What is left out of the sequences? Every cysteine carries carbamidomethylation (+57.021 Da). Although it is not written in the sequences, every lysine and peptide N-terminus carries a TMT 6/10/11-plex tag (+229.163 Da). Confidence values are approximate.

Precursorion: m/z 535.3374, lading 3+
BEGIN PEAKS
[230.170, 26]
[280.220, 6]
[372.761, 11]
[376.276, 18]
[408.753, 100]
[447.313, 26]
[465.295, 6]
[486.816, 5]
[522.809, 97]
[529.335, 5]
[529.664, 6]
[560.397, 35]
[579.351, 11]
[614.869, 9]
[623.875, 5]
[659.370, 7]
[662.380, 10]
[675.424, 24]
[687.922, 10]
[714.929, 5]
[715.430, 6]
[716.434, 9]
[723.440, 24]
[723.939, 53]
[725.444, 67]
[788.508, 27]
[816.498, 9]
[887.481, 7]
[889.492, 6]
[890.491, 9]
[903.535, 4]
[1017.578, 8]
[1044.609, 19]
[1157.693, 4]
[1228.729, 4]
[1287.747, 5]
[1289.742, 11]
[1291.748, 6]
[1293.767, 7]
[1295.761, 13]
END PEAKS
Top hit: KNDIDIAK [likely]; else KNDIDLAK [long shot]
These differ only by I and L, which have the same mass.
Marked peaks, taking the likeliest candidate: 230.170 whole tag, 376.276 y(1), 408.753 b(3)++, 447.313 y(2), 465.295 b(4)++, 522.809 b(5)++, 529.335 precursor-H2O+++, 529.664 precursor-NH3+++, 560.397 y(3), 579.351 b(6)++, 614.869 b(7)++, 675.424 y(4), 788.508 y(5), 816.498 b(3), 903.535 y(6), 1017.578 y(7), 1044.609 b(5), 1157.693 b(6), 1228.729 b(7)

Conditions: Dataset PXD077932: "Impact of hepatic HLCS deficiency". The sample analysed here came from Mus musculus. Recorded for this sample: run type: fraction series; material: liver; genotype: Hlcs floxed; time: 24 h fasted; tmt mix: eGFP-injected control and iCre-injected Hlcs liver knockout; fraction: 7. The sample was digested using trypsin. How were the spectra acquired? On Orbitrap Fusion Lumos, using HCD.